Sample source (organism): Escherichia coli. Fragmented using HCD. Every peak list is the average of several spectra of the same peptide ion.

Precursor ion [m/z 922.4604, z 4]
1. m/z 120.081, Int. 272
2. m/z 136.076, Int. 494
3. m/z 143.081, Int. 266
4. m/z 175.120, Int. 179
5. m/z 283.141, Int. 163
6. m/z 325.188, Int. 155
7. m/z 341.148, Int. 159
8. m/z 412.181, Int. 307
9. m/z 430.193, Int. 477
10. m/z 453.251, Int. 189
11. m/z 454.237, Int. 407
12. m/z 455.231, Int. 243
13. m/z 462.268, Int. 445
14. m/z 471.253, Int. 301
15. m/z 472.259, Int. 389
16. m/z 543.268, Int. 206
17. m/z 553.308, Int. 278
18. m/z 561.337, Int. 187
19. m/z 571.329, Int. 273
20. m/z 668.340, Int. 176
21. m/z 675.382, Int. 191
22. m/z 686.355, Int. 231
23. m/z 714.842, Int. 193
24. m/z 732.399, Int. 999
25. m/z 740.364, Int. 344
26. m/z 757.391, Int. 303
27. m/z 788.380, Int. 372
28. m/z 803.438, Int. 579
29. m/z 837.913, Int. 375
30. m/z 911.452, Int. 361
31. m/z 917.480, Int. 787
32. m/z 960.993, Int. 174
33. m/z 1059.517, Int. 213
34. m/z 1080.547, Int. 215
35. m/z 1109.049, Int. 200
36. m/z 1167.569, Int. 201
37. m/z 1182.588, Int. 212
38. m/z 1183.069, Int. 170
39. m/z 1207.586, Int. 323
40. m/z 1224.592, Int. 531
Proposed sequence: AAESALPGSPTHISTDHLGQFVFVGSYNAGNVSVTR
Probability: 90%
Monoisotopic mass: 3685.8125 Da | Explained intensity: 58%
Peak labels:
m/z 175.120: y1 +R
m/z 462.268: y4 +SVT
m/z 561.337: y5 +V
m/z 675.382: y6 +N
m/z 732.399: y7 +G
m/z 803.438: y8 +A
m/z 917.480: y9 +N
m/z 1080.547: y10 +Y
m/z 1167.569: y11 +S
m/z 1224.592: y12 +G
m/z 143.081: b2 +AA
m/z 430.193: b5 +ESA
m/z 1059.517: b21(2+)
m/z 1109.049: b22(2+) +V
m/z 1182.588: b23(2+) +F
m/z 1207.586: y12-NH3
m/z 341.148: b4-H2O
m/z 412.181: b5-H2O
m/z 120.081: F immonium
m/z 136.076: Y immonium